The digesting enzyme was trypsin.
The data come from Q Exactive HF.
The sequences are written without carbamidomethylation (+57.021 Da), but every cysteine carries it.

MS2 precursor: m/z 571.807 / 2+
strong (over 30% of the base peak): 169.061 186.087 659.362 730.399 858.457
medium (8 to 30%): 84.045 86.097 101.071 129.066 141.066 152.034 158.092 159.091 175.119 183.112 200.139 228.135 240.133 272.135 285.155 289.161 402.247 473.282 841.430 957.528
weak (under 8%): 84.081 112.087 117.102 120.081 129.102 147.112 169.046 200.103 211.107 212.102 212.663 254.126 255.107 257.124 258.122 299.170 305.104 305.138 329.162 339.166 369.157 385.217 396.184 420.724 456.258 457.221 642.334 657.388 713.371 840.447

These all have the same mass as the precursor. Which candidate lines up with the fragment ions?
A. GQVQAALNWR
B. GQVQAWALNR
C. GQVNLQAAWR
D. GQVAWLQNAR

It's B: GQVQAWALNR. b and y ions that find a matching peak: 7 for A, 10 for B, 5 for C and 5 for D.

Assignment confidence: 99%
Fragment matches: imm Q-NH3 = 84.05, imm L/I = 86.10, imm Q = 101.07, imm R-NH3 = 112.09, a2 = 158.09, imm W = 159.09, b2-NH3 = 169.06, y1 = 175.12, b2 = 186.09, int. QA = 200.10, int. QV-CO = 200.14, int. QV = 228.14, int. AW = 258.12, y2-NH3 = 272.14, b3 = 285.16, y2 = 289.16, int. VQA = 299.17, int. AWA = 329.16, y3-NH3 = 385.22, b4-NH3 = 396.18, y3 = 402.25, y4-NH3 = 456.26, int. QAWA = 457.22, y4 = 473.28, y5-NH3 = 642.33, y5 = 659.36, y6-NH3 = 713.37, y6 = 730.40, y7-NH3 = 841.43, y7 = 858.46, y8 = 957.53